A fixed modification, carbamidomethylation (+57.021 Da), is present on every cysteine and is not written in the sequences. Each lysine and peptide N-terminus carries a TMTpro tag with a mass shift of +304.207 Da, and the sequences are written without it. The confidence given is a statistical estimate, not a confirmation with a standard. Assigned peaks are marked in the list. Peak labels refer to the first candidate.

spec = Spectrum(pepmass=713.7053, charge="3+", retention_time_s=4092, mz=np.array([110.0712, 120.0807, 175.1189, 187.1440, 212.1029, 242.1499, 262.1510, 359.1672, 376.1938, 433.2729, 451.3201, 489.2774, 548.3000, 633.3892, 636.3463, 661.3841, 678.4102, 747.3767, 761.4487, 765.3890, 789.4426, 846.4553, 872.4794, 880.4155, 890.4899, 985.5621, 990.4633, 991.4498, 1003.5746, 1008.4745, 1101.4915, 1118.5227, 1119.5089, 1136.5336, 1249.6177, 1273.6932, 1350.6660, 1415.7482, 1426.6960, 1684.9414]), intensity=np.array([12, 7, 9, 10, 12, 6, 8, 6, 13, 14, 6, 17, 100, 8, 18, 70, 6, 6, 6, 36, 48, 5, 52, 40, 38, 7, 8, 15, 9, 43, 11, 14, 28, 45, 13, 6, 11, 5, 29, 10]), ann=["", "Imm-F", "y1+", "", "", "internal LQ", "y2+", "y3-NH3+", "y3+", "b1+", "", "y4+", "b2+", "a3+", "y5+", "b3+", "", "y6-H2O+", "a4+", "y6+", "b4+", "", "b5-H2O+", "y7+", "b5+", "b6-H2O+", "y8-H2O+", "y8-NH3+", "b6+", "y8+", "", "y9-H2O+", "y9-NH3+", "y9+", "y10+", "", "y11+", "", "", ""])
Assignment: QDLQTLQQDEFLNSR
Match confidence: 99%
Chemical formula: C85[13C]7H148N24[15N]2O32
Monoisotopic mass: 2138.0929 Da
Error: +0.6 ppm
Intensity explained: 86%
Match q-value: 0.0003
Neutral mass: 2138.094 Da
Order taken from the database: none

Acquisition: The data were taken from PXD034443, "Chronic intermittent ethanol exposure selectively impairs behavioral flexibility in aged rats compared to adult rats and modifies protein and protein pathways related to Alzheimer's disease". Derived from Rattus norvegicus. Experimental condition: material: hippocampus; time: young adult (8 weeks old at start); tmt mix: ethanol gavage and water gavage rats; fraction: 15. The protease here was trypsin. Instrument for these spectra: Q Exactive HF.